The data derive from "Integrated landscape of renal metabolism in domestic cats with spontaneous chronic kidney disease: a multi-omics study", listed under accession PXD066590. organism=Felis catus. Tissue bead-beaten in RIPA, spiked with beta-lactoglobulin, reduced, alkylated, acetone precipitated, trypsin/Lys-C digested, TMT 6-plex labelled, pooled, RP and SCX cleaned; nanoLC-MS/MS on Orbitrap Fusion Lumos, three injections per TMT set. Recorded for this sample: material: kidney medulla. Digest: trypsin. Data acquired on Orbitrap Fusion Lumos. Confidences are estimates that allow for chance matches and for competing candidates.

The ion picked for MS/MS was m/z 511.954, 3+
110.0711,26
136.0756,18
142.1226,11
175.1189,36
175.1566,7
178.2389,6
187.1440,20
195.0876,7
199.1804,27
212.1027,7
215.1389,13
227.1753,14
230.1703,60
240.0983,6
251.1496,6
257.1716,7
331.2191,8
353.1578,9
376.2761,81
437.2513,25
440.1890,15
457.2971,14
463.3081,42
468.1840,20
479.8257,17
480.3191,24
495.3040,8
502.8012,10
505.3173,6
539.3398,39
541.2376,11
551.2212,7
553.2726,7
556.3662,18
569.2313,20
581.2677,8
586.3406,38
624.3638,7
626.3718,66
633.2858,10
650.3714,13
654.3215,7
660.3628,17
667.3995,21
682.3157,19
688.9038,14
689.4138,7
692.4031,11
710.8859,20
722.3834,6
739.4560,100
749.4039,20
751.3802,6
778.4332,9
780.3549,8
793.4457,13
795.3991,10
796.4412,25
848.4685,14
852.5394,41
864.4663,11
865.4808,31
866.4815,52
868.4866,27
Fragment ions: y1 (376.2761), y2 (463.3081), y3 (626.3718), y4 (739.4560), y5 (852.5394), y6^2+ (495.3040), y10^2+ (660.3628), y11^2+ (710.8859), b2 (215.1389), b7 (682.3157), b8 (795.3991), a2 (187.1440), a7 (654.3215), int(SAGH) (353.1578), H immonium (110.0711), Y immonium (136.0756), intact tag (230.1703)
Best candidate: ITDSAGHILYSK[TMT6plex]
Certainty: 0.99
Also possible: none in contention
Formula: C66[13C]4H113N16[15N]O21
Theoretical neutral mass: 1532.8401 Da
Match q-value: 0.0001
Protein: GOLD domain-containing protein (TMED10, A0ABI7YFN7)
Position in protein: 76-87
Taxon: Felis catus
Precursor neutral mass: 1532.840 Da
Residues the ladder does not order: D3-G6